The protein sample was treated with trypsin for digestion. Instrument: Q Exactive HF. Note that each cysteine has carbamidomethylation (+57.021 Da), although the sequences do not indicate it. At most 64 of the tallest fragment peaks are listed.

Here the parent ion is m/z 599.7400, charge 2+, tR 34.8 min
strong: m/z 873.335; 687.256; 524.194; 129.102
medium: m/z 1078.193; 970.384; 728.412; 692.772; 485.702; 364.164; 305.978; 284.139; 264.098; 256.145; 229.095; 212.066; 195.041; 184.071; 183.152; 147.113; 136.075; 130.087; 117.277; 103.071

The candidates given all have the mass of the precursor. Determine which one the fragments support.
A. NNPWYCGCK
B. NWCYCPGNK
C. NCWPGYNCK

Answer A: NNPWYCGCK. The number of matched b and y ions is 8 for A, 1 for B and 1 for C.

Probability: 99%
Ion assignments:
- 129.102: y1-H2O
- 130.087: y1-NH3
- 136.075: Y immonium
- 147.113: y1
- 212.066: b2-NH3
- 229.095: b2
- 256.145: internal PW-CO
- 284.139: internal PW
- 364.164: y3
- 485.702: y7++
- 524.194: y4
- 687.256: y5
- 873.335: y6
- 970.384: y7